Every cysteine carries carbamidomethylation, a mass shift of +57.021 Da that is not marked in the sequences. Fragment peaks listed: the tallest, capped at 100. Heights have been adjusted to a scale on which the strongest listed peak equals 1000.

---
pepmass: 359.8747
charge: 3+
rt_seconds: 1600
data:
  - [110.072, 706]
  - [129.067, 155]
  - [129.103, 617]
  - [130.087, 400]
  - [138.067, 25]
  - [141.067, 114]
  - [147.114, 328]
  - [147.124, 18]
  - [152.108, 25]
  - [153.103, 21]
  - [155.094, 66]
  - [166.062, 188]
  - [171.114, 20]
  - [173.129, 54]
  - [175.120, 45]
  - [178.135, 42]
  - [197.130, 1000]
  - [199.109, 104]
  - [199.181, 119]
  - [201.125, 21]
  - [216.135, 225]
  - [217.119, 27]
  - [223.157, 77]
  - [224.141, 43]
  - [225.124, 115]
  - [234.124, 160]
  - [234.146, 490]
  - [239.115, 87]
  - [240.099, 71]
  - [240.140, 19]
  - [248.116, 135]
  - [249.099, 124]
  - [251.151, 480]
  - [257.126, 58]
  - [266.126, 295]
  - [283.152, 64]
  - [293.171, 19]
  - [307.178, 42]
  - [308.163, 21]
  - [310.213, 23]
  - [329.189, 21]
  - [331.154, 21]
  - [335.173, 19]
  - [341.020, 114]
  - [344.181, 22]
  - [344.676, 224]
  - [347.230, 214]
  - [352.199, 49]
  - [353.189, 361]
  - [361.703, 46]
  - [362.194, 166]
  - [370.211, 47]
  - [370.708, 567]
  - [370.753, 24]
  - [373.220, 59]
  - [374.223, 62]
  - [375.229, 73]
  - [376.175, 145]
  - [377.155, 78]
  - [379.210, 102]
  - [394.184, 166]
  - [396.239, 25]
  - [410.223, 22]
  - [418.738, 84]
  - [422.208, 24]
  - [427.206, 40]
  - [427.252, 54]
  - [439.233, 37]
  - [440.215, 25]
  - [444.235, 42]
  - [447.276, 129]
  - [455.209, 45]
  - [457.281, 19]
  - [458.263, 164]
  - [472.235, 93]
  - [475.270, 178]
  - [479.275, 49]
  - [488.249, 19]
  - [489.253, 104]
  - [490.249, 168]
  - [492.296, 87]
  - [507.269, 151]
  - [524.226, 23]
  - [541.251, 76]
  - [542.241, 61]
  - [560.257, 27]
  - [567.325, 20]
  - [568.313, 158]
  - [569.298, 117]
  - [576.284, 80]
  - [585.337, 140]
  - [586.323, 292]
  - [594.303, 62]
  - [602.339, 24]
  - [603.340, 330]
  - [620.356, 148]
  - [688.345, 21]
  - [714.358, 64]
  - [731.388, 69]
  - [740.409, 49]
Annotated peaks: 147.114 = y1 | 234.146 = y2 | 347.230 = y3 | 740.409 = y6 | 370.708 = y6^2 | 427.252 = y7^2 | 225.124 = b2 | 475.270 = b4 | 731.388 = b6 | 129.103 = y1-H2O | 130.087 = y1-NH3 | 216.135 = y2-H2O | 217.119 = y2-NH3 | 457.281 = y4-H2O | 458.263 = y4-NH3 | 585.337 = y5-H2O | 586.323 = y5-NH3 | 293.171 = y5-H2O^2 | 361.703 = y6-H2O^2 | 362.194 = y6-NH3^2 | 418.738 = y7-NH3^2 | 714.358 = b6-NH3 | 197.130 = a2 | 310.213 = a3 | 447.276 = a4 | 173.129 = int. LS-CO | 201.125 = int. LS | 223.157 = int. IH-CO | 251.151 = int. IH | 257.126 = int. QQ | 266.126 = int. HQ | 370.211 = int. QQL | 379.210 = int. IHQ | 394.184 = int. HQQ | 492.296 = int. LIHQ | 507.269 = int. IHQQ | 110.072 = Imm-H
Peptide: [-17.0265]-QLIHQQLSK 0.99
Mods: cyclisation to pyroglutamate on the N-terminus
Chemical formula: C48H80N14O14
Matched intensity: 62%
Protein match: Centrosomal protein of 76 kDa (CEP76, Q8TAP6)
Order taken from the database: Q1-L2

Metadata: The sample is from Homo sapiens. Enzyme used for proteolysis: trypsin. Method used for fragmentation: HCD.